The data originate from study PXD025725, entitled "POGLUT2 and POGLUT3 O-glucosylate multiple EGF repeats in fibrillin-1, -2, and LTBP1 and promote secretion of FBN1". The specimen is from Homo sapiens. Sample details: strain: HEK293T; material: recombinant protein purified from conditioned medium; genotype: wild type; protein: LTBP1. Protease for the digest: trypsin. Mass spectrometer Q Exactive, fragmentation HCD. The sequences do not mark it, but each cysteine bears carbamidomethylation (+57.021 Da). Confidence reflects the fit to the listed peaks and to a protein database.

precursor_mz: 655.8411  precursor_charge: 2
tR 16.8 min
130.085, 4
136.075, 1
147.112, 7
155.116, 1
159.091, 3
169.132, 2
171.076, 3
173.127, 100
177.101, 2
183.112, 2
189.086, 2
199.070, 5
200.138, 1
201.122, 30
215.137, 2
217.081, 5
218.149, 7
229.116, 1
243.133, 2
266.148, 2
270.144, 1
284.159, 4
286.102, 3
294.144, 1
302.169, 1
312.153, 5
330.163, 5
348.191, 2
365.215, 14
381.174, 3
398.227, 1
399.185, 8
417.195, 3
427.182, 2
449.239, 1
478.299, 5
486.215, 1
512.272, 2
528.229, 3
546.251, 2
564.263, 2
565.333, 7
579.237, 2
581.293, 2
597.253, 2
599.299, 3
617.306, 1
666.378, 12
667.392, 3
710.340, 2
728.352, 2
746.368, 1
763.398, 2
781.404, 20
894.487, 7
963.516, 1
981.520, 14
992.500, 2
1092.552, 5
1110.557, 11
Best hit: SLESLDTSLFAK, probability 99%
Mods: none | Monoisotopic mass: 1309.6765 Da | Error: -6.8 ppm | Intensity explained: 85% | Protein: Splicing factor 3A subunit 3 (SF3A3, Q12874) | Taxon: Homo sapiens | Precursor neutral mass: 1309.668 Da
Peak annotations: 130.085 y1-NH3 | 147.112 y1 | 171.076 internal-TS-H2O | 173.127 a2 | 183.112 b2-H2O | 189.086 internal-TS | 199.070 internal-ES-H2O | 200.138 y2-H2O | 201.122 b2 | 215.137 internal-LE-CO | 217.081 internal-ES | 218.149 y2 | 229.116 internal-LD | 243.133 internal-LE | 302.169 a3 | 312.153 b3-H2O | 330.163 b3 | 348.191 y3-NH3 | 365.215 y3 | 399.185 b4-H2O | 417.195 b4 | 449.239 internal-TSLF | 478.299 y4 | 512.272 b5-H2O | 565.333 y5 | 666.378 y6 | 763.398 y7-H2O | 781.404 y7 | 894.487 y8 | 963.516 y9-H2O | 981.520 y9 | 1092.552 y10-H2O | 1110.557 y10